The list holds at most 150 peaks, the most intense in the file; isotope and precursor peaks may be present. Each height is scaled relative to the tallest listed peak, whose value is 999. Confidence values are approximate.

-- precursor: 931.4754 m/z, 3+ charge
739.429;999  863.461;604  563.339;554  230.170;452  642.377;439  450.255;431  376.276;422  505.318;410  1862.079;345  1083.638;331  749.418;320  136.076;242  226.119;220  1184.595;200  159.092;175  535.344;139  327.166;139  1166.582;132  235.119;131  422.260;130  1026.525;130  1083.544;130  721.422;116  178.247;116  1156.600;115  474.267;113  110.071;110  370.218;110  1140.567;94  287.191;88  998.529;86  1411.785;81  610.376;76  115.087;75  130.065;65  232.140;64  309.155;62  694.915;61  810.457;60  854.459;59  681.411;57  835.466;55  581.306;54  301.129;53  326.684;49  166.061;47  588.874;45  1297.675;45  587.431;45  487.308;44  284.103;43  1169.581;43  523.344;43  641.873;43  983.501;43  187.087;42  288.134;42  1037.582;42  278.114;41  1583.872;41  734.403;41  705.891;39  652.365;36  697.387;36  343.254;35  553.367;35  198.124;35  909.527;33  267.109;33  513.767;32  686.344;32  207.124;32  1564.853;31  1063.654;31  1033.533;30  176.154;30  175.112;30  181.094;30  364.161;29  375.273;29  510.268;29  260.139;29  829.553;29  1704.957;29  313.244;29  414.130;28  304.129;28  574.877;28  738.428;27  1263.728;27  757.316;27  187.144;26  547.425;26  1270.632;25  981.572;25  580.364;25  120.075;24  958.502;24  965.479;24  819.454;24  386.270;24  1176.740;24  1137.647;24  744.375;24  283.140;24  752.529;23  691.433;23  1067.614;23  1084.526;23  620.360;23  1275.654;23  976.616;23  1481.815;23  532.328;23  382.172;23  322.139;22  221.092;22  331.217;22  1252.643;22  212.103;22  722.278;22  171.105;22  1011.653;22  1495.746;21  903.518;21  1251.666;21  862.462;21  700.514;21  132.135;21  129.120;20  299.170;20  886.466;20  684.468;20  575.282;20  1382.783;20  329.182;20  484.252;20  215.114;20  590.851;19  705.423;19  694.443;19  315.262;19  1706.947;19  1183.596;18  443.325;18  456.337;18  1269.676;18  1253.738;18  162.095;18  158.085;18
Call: [+229.1629]-GYIWNYGTLPQTWEDPHEK[+229.1629]
Est. probability: 99%
PTMs: a TMT 6/10/11-plex tag on the N-terminus and a TMT 6/10/11-plex tag on K19 | Chemical formula: C125[13C]8H188N28[15N]2O36 | Calculated monoisotopic mass: 2791.4012 Da | Mass error: +1.1 ppm | Bonds covered: 17 of 18 | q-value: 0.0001 | Neutral mass: 2791.404 Da | Order not shown by the fragments: P10-Q11
Fragment annotation: 739.429 [y4], 863.461 [b5], 563.339 [b3], 230.170 [intact tag], 642.377 [y3], 450.255 [b2], 376.276 [y1], 505.318 [y2], 749.418 [b4], 136.076 [Y immonium], 226.119 [internal PQ], 1184.595 [b8], 159.092 [W immonium], 535.344 [a3], 327.166 [internal PQT], 1166.582 [b8-H2O], 235.119 [internal PH], 422.260 [a2], 1026.525 [b6], 1083.544 [b7], 721.422 [y4-H2O], 1156.600 [a8], 110.071 [H immonium], 370.218 [y4 2+], 287.191 [b1], 998.529 [a6], 309.155 [internal PQT-H2O], 854.459 [y5], 835.466 [a5], 301.129 [internal WN], 1297.675 [b9], 487.308 [y2-H2O], 1169.581 [y7], 983.501 [y6], 288.134 [internal TW], 278.114 [internal NY], 198.124 [internal PQ-CO], 267.109 [internal HE], 207.124 [internal PH-CO], 364.161 [internal PHE], 260.139 [internal TW-CO], 304.129 [internal YGT-H2O], 757.316 [internal PQTWED], 1270.632 [y8], 965.479 [y14 2+], 322.139 [internal YGT], 221.092 [internal YG], 1495.746 [y10], 1269.676 [a9]

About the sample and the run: Sample source (organism): Homo sapiens. The sample: material: secretome (cell culture supernatant). Digestion of the proteins employed trypsin. MS instrument: Q Exactive.